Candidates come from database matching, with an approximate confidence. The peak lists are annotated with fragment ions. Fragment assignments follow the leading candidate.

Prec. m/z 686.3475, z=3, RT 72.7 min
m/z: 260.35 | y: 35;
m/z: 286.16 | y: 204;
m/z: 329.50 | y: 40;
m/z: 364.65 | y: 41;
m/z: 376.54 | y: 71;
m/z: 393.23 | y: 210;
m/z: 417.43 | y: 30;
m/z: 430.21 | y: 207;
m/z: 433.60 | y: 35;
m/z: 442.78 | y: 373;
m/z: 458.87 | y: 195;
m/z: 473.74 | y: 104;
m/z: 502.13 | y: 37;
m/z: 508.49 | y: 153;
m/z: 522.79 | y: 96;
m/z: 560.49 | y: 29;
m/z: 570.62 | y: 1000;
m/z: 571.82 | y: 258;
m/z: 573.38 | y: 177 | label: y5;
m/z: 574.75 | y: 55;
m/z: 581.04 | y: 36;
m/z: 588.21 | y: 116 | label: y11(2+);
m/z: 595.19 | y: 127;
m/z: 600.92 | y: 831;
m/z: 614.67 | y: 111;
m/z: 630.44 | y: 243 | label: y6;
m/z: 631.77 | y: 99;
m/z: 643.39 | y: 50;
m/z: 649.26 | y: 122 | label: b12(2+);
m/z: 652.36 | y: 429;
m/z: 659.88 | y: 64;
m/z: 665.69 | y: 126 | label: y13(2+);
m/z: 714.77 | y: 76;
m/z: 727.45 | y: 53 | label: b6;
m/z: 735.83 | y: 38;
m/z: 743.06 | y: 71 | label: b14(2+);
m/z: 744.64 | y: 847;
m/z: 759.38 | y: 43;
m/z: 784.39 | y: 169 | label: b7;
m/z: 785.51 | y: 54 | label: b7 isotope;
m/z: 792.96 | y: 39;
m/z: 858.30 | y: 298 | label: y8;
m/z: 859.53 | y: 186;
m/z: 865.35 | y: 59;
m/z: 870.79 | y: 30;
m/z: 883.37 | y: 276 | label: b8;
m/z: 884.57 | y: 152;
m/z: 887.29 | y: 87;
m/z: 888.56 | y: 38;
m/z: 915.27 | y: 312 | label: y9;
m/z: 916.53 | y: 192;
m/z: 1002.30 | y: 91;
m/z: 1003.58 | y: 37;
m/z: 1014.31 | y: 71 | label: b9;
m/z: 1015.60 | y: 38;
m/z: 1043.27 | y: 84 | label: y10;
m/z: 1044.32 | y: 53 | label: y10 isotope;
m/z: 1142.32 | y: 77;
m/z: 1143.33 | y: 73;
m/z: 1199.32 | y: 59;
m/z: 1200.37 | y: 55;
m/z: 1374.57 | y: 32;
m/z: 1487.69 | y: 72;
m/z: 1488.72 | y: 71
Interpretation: (tmt)-AGGAQLGVMQGPMGPM(ox)GPR
Estimated probability: 99%
Molecular formula: C83[13C]4H146N25[15N]O25S3; Precursor mass error: -0.6 ppm; Explained intensity: 23%; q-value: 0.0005; Protein match: Collagen alpha-1(II) chain (COL2A1, P02458); Protein positions: 191-209; Order not shown by the fragments: A1-L6, P15-R19

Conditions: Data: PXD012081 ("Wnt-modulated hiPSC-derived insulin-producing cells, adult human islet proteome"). Material from Homo sapiens was analysed. The sample: run type: fraction series; material: hiPSC-derived pancreatic endocrine cells and adult pancreatic islets (mixed in TMT pool); extract: basic pH reversed-phase peptide fraction. The protein sample was treated with trypsin for digestion. Tandem mass spectra were obtained on Orbitrap Fusion by means of CID fragmentation. Low-resolution MS/MS; allow 0.5 m/z on fragment masses.